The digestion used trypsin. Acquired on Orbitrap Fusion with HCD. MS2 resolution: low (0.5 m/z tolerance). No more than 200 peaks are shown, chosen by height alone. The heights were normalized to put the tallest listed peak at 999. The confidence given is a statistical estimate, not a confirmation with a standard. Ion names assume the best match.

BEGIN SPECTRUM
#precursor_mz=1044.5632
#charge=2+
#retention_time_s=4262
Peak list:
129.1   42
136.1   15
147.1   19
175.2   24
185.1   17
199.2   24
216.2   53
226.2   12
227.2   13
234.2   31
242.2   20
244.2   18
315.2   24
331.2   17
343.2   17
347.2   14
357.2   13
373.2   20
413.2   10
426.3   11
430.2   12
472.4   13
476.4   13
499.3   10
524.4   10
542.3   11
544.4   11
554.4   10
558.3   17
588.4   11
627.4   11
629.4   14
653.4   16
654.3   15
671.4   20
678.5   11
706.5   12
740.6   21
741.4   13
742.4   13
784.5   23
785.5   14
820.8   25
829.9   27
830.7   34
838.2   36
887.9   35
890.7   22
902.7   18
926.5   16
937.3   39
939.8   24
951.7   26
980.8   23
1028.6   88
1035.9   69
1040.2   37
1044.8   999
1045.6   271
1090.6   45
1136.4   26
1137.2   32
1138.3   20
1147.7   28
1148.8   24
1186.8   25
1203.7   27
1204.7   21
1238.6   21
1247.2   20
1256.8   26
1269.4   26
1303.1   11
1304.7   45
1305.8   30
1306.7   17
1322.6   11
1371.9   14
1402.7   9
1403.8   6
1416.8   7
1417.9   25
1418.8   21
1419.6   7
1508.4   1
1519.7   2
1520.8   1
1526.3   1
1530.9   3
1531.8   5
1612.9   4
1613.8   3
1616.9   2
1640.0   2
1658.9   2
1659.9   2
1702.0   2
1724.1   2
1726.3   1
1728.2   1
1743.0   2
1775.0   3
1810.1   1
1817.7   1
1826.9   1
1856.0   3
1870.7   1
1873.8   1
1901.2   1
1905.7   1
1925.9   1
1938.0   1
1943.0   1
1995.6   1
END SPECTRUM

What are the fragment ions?
147.1 y1, 234.2 y2, 347.2 y3, 476.4 y4, 1090.6 y9, 1203.7 y10, 1304.7 y11, 1417.9 y12, 1530.9 y13, 829.9 y14++, 887.9 y15++, 937.3 y16++, 216.2 b2, 315.2 b3, 430.2 b4, 558.3 b5, 671.4 b6, 784.5 b7, 742.4 b13++, 1612.9 b14, 129.1 y1-H2O, 588.4 y5-NH3, 1186.8 y10-NH3, 1856.0 y16-NH3, 199.2 b2-NH3, 413.2 b4-NH3, 653.4 b6-H2O, 1035.9 p-H2O++, 785.5 b7 iso1, 1204.7 y10 iso1, 1305.8 y11 iso1, 1418.8 y12 iso1, 1613.8 b14 iso1

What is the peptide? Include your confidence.
  SQVDQLLTISLREEELSK (confidence 99%)

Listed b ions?
b2, b3, b4, b5, b6, b7, b13 and b14.

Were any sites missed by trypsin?
missed=1; after R12.

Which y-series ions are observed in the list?
y1, y2, y3, y4, y9, y10, y11, y12, y13, y14, y15 and y16.

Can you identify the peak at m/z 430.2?
The ion observed at m/z 430.2 is b4. It represents the first 4 residues (SQVD), charge 1+.